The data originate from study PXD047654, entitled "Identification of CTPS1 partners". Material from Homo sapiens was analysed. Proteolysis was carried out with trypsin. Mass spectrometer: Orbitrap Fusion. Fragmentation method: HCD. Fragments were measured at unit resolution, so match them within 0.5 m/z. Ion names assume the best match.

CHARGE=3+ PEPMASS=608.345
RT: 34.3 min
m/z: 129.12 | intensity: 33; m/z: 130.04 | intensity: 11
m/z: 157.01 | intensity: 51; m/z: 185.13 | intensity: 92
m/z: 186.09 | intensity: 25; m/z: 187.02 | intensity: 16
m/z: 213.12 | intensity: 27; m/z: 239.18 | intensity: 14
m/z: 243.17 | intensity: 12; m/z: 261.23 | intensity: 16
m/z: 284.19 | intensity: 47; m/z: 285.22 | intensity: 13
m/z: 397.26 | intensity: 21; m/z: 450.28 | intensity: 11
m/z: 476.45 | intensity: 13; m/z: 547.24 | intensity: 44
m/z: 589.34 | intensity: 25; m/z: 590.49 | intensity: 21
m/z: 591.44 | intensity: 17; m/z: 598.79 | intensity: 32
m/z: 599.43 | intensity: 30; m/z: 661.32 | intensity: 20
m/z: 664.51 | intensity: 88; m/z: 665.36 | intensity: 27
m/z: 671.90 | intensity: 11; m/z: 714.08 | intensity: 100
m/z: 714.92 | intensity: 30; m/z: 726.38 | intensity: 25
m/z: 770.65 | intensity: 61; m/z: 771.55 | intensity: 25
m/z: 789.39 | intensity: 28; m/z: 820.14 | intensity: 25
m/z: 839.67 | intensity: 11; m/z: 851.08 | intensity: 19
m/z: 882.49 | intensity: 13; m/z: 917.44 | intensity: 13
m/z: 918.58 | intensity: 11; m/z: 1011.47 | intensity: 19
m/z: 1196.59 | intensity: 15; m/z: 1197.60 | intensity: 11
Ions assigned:
mz,ion
261.23,y2
589.34,y6
726.38,y7
882.49,y9
1011.47,y10
1196.59,y12
598.79,y12(2+)
664.51,y13(2+)
714.08,y14(2+)
476.45,y14(3+)
770.65,y15(2+)
820.14,y16(2+)
547.24,y16(3+)
185.13,b2
284.19,b3
397.26,b4
450.28,b14(3+)
129.12,y1-H2O
243.17,y2-H2O
157.01,a2
1197.60,y12+i
Candidate: ALVIVMGKEGVHGGTLNK [firm, 99%]
Modified residues: none
Intensity explained: 67%
Observed mass: 1822.013 Da